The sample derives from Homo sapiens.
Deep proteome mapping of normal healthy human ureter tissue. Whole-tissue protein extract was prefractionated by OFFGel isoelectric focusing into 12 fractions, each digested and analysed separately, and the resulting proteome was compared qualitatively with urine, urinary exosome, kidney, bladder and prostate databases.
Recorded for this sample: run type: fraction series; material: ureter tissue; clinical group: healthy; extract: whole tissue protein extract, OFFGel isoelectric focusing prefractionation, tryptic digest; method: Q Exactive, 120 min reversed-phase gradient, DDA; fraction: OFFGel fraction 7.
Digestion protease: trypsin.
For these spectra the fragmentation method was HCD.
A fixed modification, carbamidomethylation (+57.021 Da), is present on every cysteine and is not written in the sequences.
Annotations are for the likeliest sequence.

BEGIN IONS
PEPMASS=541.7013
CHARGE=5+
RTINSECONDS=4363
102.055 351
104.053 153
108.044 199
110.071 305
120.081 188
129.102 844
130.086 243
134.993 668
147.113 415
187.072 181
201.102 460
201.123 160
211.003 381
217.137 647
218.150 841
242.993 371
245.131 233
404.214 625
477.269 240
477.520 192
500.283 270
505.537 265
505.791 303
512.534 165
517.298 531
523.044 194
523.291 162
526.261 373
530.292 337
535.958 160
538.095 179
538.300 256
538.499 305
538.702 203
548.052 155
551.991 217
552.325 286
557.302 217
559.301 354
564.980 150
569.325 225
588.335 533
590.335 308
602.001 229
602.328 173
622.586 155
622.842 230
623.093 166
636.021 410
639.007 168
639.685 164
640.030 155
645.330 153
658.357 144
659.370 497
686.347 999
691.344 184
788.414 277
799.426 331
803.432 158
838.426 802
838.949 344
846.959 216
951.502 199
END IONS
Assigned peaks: 147.113 y1, 218.150 y2, 404.214 y4, 517.298 y5, 588.335 y6, 659.370 y7, 788.414 y8, 551.991 y16+++, 590.335 y17+++, 636.021 y18+++, 500.283 b4, 557.302 b5, 686.347 b6, 799.426 b7, 526.261 b9++, 559.301 b15+++, 602.001 b16+++, 129.102 y1-H2O, 130.086 y1-NH3, 201.123 y2-NH3, 538.095 precursor-H2O^5, 538.300 precursor-NH3^5, 187.072 EG internal, 102.055 immonium E, 110.071 immonium H, 538.499 precursor-NH3^5 13C, 538.702 precursor-NH3^5 13C2, 552.325 y16+++ 13C
Peptide: RTLEGELHDLRGQVAKLEAALGEAK
Match probability: 0.99
Alternative assignments: none found
Share of listed intensity explained: 54%
Bond coverage: 15 of 24
Protein: Prelamin-A/C (LMNA, P02545)
Organism: Homo sapiens
Observed mass: 2703.470 Da
Stretches of unproven order: R1-E4, L10-A15, G22-E23